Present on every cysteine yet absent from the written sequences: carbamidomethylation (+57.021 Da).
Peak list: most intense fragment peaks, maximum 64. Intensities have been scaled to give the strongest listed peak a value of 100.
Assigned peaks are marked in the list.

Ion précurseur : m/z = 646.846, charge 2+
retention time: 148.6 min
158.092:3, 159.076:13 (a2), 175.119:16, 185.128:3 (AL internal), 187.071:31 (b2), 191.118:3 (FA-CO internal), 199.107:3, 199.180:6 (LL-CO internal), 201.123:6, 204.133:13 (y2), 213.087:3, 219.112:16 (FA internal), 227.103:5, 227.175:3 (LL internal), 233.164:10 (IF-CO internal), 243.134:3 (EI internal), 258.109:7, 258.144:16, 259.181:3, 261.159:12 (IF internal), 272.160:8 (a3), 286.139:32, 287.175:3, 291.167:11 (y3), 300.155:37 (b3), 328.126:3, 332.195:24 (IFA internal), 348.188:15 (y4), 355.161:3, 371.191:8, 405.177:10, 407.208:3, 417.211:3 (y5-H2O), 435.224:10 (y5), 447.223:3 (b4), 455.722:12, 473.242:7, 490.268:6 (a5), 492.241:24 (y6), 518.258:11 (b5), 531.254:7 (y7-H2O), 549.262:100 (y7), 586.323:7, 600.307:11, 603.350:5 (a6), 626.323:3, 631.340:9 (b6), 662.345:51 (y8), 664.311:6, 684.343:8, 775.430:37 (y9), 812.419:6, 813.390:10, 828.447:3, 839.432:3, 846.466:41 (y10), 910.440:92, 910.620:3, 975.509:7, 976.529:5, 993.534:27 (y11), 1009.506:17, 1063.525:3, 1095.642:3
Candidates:
#1 GEIFALLGGSGSGK, confident
Modified residues: none
Calculated mass: 1291.6772 Da
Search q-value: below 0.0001
Taxon: Pseudomonas aeruginosa
Neutral mass: 1291.677 Da
Likely co-fragmented peptide: DGIVPEQFFSR, 2+, precursor 647.82. Ions: y1 = 175.12; b3 = 286.14; y5 = 684.34; y6 = 813.39; y7 = 910.44; y8 = 1009.51

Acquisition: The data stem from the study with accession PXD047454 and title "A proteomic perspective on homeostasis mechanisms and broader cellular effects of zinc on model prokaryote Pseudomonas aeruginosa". Sample: Pseudomonas aeruginosa PAO1. Experimental condition: material: cells; medium: M9 minimal medium; time: 16 h (mid-log phase). Peptides were produced with trypsin as the protease. Spectra were acquired on Q Exactive.